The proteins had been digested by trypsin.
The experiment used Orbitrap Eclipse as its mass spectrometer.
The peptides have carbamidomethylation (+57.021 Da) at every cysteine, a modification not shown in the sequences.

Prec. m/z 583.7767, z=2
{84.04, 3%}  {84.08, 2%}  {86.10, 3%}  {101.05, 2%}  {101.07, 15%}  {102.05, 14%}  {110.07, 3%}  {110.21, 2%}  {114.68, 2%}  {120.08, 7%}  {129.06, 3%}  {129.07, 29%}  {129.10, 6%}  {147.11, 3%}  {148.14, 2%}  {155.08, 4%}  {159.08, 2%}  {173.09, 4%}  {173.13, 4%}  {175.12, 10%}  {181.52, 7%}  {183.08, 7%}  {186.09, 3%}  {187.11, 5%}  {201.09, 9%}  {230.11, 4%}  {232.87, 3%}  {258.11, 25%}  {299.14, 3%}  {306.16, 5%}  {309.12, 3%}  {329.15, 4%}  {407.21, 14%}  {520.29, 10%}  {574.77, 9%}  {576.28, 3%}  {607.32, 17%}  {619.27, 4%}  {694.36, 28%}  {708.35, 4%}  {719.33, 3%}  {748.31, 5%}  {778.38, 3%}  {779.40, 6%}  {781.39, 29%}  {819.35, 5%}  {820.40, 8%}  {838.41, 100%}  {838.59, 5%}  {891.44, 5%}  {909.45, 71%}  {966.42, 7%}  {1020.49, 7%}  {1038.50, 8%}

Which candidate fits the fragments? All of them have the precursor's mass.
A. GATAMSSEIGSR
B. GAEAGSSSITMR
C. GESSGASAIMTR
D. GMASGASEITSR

Option B. Tally of matched b and y ions: 4 for A, 13 for B, 3 for C and 2 for D.

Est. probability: 99%
Peaks accounted for:
m/z 175.12: y1
m/z 306.16: y2
m/z 407.21: y3
m/z 520.29: y4
m/z 607.32: y5
m/z 694.36: y6
m/z 781.39: y7
m/z 838.41: y8
m/z 909.45: y9
m/z 1038.50: y10
m/z 129.07: b2
m/z 258.11: b3
m/z 329.15: b4
m/z 820.40: y8-H2O
m/z 891.44: y9-H2O
m/z 1020.49: y10-H2O
m/z 101.07: a2
m/z 230.11: a3
m/z 574.77: prec-H2O²⁺
m/z 173.09: int. AE-CO
m/z 183.08: int. AE-H2O
m/z 201.09: int. AE
m/z 84.04: imm. E-H2O
m/z 86.10: imm. L/I
m/z 102.05: imm. E